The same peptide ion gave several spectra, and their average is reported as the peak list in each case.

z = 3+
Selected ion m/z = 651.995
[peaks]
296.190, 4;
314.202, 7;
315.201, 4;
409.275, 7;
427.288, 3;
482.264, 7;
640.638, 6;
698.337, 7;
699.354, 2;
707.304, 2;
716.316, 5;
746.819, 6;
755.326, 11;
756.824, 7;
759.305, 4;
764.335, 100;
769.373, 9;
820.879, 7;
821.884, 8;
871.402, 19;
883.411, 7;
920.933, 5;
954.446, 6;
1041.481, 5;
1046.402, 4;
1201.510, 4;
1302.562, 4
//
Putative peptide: IVTLPQTC[+57.0215]SANATDHPTK 99%
Modified residues: carbamidomethylation on C8 | Theoretical neutral mass: 1952.9626 Da | Residues the ladder does not order: P5-Q6, T13-D14, H15-K18
Annotation: b3-H2O (296.190); b3 (314.202); b4-H2O (409.275); b4 (427.288); y4 (482.264); y6 (698.337); y13-NH3^2 (707.304); y14-H2O^2 (755.326); y14^2 (764.335); y7 (769.373); y15^2 (820.879); y16^2 (871.402); y8 (883.411); y17^2 (920.933); y9 (954.446); y10 (1041.481); y11 (1201.510); y12 (1302.562)

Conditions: Sampled organism(s): Zea mays. Spectra were acquired by CID fragmentation.